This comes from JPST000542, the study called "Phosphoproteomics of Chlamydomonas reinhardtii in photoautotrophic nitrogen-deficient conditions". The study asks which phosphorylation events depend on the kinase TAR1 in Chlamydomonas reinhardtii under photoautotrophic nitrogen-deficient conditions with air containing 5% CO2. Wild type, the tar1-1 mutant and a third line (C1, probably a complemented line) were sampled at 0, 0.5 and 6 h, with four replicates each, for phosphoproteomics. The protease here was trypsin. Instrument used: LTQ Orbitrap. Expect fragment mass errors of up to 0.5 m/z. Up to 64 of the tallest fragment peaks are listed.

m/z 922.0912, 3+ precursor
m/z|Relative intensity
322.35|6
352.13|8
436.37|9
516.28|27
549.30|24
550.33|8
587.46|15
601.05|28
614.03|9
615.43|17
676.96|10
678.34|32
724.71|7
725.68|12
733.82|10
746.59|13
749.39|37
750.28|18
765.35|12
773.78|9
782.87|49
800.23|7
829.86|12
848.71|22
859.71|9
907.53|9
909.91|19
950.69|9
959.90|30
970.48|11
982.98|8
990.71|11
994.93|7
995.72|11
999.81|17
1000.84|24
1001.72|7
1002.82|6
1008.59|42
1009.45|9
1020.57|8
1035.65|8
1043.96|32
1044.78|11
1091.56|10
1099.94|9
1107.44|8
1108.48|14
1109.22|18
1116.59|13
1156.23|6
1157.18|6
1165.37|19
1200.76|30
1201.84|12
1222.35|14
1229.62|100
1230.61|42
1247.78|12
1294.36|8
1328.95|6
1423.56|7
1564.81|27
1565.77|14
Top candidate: GGRPTS[Phospho]EPSAAGDDADPLAAVAELNFR
Certainty: 80%
Next best: GGRPT[Phospho]SEPSAAGDDADPLAAVAELNFR (15%)
These differ only in where the modification sits.
Interpreted peaks for the first candidate: 322.35: y2 | 436.37: y3 | 549.30: y4 | 678.34: y5 | 749.39: y6 | 990.71: y9 | 1200.76: y11 | 601.05: y11 2+ | 1000.84: y20 2+ | 1247.78: y24 2+ | 765.35: b7 | 1020.57: b10 | 1091.56: b11 | 725.68: b15 2+ | 782.87: b16 2+ | 1008.59: b21 2+ | 1043.96: b22 2+ | 1108.48: b23 2+ | 1165.37: b24 2+ | 1222.35: b25 2+ | 733.82: b16-H3PO4 2+ | 773.78: b16-H2O 2+ | 909.91: b20-H3PO4 2+ | 994.93: b22-H3PO4 2+ | 1156.23: b24-H2O 2+ | 550.33: y4 isotope | 750.28: y6 isotope | 1201.84: y11 isotope